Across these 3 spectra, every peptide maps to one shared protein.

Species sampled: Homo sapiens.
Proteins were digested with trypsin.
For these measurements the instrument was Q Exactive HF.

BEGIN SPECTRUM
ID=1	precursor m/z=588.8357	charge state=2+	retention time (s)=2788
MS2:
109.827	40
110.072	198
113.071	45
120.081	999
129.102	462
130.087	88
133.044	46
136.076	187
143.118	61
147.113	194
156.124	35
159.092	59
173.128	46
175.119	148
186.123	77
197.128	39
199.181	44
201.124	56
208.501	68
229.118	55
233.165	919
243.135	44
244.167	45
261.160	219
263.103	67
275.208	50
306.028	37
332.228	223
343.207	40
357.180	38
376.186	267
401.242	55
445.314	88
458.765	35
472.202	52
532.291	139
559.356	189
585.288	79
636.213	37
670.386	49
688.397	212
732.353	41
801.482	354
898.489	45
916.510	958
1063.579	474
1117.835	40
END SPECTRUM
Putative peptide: IFDLENLGKK 0.99
Labelled peaks: 120.081 = immonium F, 129.102 = y1-H2O, 130.087 = y1-NH3, 147.113 = y1, 186.123 = int GK, 201.124 = int DL-CO, 229.118 = int DL, 233.165 = a2, 243.135 = int LE, 261.160 = b2, 263.103 = int FD, 275.208 = y2, 332.228 = y3, 376.186 = b3, 401.242 = y7++, 445.314 = y4, 472.202 = int DLEN, 532.291 = y9++, 559.356 = y5, 670.386 = y6-H2O, 688.397 = y6, 732.353 = b6, 801.482 = y7, 898.489 = y8-H2O, 916.510 = y8, 1063.579 = y9

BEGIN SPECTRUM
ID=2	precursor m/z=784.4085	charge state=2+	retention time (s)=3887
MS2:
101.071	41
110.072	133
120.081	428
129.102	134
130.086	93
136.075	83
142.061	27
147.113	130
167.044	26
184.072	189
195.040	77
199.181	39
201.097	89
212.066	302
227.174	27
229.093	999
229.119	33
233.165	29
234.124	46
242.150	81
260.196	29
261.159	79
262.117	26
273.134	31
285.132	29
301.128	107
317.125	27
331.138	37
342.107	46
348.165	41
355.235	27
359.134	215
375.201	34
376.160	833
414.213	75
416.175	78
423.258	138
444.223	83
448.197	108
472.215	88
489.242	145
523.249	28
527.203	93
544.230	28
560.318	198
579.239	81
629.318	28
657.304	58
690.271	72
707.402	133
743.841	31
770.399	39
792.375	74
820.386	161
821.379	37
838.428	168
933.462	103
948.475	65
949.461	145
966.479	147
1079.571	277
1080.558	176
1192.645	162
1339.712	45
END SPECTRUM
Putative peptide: NNFLIQMFHYIK 0.99
Labelled peaks: 101.071 = immonium Q, 110.072 = immonium H, 120.081 = immonium F, 129.102 = y1-H2O, 130.086 = y1-NH3, 136.075 = immonium Y, 147.113 = y1, 199.181 = int LI-CO, 201.097 = a2, 212.066 = b2-NH3, 227.174 = int LI, 229.093 = b2, 233.165 = int FL-CO, 234.124 = int NF-CO, 242.150 = int IQ, 260.196 = y2, 261.159 = int FL, 262.117 = int NF, 273.134 = int HY-CO, 285.132 = int FH, 301.128 = int HY, 348.165 = a3, 355.235 = int LIQ, 359.134 = b3-NH3, 375.201 = int NFL, 376.160 = b3, 414.213 = int HYI, 416.175 = int MFH, 423.258 = y3, 448.197 = int FHY, 472.215 = b4-NH3, 489.242 = b4, 544.230 = int QMFH, 560.318 = y4, 579.239 = int MFHY, 838.428 = y6, 949.461 = y7-NH3, 966.479 = y7, 1079.571 = y8, 1192.645 = y9, 1339.712 = y10

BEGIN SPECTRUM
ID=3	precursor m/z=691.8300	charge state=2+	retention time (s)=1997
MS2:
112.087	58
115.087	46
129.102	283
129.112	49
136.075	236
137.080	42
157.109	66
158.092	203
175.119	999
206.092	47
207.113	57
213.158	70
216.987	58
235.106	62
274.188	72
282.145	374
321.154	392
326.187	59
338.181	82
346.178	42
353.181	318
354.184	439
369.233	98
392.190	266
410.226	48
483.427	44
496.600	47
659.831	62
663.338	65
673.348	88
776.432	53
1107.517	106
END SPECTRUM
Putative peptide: KM(ox)SEDLPYEVR 0.90
Labelled peaks: 112.087 = immonium R-NH3, 129.112 = immonium R, 136.075 = immonium Y, 137.080 = immonium Y isotope, 157.109 = y1-H2O, 158.092 = y1-NH3, 175.119 = y1, 274.188 = y2, 659.831 = precursor-CH4SO++, 663.338 = y5, 776.432 = y6, 1107.517 = y9

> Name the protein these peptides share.
Aspartoacylase (ASPA, P45381).

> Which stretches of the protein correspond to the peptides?
IFDLENLGKK (72-81), KMSEDLPYEVR (81-91), NNFLIQMFHYIK (133-144).

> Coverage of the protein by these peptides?
32 of 313 residues; coverage 10%.